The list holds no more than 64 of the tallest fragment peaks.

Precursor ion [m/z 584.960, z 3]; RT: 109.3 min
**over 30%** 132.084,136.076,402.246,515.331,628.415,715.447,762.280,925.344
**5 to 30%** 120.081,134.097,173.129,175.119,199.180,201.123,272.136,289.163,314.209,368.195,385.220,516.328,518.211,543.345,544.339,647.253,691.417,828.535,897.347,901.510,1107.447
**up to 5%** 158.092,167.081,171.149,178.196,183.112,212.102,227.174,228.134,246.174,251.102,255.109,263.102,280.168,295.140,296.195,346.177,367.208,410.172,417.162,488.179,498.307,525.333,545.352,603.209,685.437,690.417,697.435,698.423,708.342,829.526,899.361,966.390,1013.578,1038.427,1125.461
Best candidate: [Dimethyl]-MPC[Carbamidomethyl]TEDYLSLILNR
How sure: 90%
Modified residues: dimethylation on the N-terminus and carbamidomethylation on C3; Elemental formula: C76H125N19O24S2; Explained intensity: 85%; Cleavages seen: 11 of 13; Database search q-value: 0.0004; From protein: Albumin (ALB, P02769); Protein's organism: Bos taurus; Residues whose order the peaks leave open: M1-C3
Peak assignments:
mz,ion
175.119,y1
289.163,y2
402.246,y3
515.331,y4
628.415,y5
715.447,y6
828.535,y7
417.162,b3
518.211,b4
647.253,b5
762.280,b6
925.344,b7
1038.427,b8
1125.461,b9
158.092,y1-NH3
272.136,y2-NH3
385.220,y3-NH3
498.307,y4-NH3
697.435,y6-H2O
698.423,y6-NH3
1107.447,b9-H2O
132.084,a1
897.347,a7
173.129,internal LS-CO
183.112,internal LS-H2O
199.180,internal LI-CO
201.123,internal LS
227.174,internal LI
228.134,internal LN
296.195,internal LSL-H2O
314.209,internal LSL
488.179,internal PC[Carbamidomethyl]TE
603.209,internal PC[Carbamidomethyl]TED
136.076,immonium Y

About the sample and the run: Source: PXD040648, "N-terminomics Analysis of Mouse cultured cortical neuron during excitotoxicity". The sample was sourced from Mus musculus. Sample details: strain: C57BL/6; material: primary cortical neurons (embryonic, 7 days in vitro); medium: neurobasal medium with B27; extract: N-terminal peptide enrichment (TAILS); fraction: fraction 2. Proteins were proteolysed with trypsin. Instrument used: LTQ Orbitrap. Fragmentation used: HCD.